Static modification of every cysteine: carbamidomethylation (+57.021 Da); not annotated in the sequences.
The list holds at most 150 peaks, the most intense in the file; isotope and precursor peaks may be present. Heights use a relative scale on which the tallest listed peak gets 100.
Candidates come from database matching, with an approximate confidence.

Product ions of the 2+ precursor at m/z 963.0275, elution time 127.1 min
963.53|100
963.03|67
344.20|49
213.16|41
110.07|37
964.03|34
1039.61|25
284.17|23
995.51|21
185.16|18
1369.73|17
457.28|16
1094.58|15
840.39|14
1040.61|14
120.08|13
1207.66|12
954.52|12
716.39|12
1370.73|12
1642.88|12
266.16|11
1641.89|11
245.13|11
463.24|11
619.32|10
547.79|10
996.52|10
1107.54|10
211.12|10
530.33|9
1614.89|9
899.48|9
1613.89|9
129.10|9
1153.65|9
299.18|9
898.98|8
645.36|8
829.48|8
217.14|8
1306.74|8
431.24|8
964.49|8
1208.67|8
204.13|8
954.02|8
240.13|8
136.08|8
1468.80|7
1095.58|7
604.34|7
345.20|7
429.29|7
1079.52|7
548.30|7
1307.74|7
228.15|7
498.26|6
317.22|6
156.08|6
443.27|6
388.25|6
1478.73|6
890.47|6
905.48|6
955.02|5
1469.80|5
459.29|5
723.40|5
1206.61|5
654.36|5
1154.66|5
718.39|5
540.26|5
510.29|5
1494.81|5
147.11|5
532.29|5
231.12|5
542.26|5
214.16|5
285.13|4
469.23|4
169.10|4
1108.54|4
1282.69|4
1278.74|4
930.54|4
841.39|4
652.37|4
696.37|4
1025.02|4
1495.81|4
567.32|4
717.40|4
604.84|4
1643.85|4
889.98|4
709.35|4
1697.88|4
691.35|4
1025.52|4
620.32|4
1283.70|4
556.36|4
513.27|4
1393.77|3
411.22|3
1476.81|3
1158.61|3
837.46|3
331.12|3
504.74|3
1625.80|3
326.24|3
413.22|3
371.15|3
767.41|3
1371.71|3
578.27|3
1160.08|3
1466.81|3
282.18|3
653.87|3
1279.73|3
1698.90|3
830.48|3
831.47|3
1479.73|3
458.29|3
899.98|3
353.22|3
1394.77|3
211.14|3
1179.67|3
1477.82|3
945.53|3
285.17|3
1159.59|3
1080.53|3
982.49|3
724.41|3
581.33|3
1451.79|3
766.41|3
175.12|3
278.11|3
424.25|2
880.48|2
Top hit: ARPLEEALDVIVSTFHK (confident)
Formula: C87H141N23O26 | Explained intensity: 50% | Cleavages seen: 13 of 16 | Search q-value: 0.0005
Matched peaks: 147.11 [y1 +K]; 284.17 [y2 +H]; 431.24 [y3 +F]; 532.29 [y4 +T]; 619.32 [y5 +S]; 718.39 [y6 +V]; 831.47 [y7 +I]; 930.54 [y8 +V]; 228.15 [b2 +AR]; 567.32 [b5 +PLE]; 696.37 [b6 +E]; 767.41 [b7 +A]; 880.48 [b8 +L]; 995.51 [b9 +D]; 498.26 [b9^2+]; 1094.58 [b10 +V]; 547.79 [b10^2+]; 1207.66 [b11 +I]; 604.34 [b11^2+]; 1306.74 [b12 +V]; 653.87 [b12^2+]; 1393.77 [b13 +S]; 1494.81 [b14 +T]; 1641.89 [b15 +F]; 889.98 [b16^2+ +H]; 129.10 [y1-H2O]; 266.16 [y2-H2O]; 211.12 [b2-NH3]; 645.36 [b12-NH3^2+]; 1476.81 [b14-H2O]; 1179.67 [a11]; 1278.74 [a12]; 1466.81 [a14]; 1613.89 [a15]; 954.02 [parent-H2O^2+]; 954.52 [parent-NH3^2+]; 963.03 [parent^2+]; 469.23 [internal-PLEE]; 540.26 [internal-PLEEA]; 110.07 [Imm-H]; 120.08 [Imm-F]; 285.17 [y2 isotope]; 548.30 [b10^2+ isotope]; 604.84 [b11^2+ isotope]; 620.32 [y5 isotope]; 890.47 [b16^2+ isotope]; 955.02 [parent-NH3^2+ isotope]; 963.53 [parent^2+ isotope]; 964.03 [parent^2+ 2nd isotope]; 996.52 [b9 isotope]; 1095.58 [b10 isotope]; 1208.67 [b11 isotope]; 1307.74 [b12 isotope]; 1394.77 [b13 isotope]; 1477.82 [b14-H2O isotope]; 1495.81 [b14 isotope]; 1614.89 [a15 isotope]; 1642.88 [b15 isotope]

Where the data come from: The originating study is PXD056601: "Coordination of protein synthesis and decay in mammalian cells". Species sampled: Mus musculus. Proteins were cut into peptides with trypsin. For these measurements the instrument was Orbitrap Exploris 480 and fragmentation was done by HCD.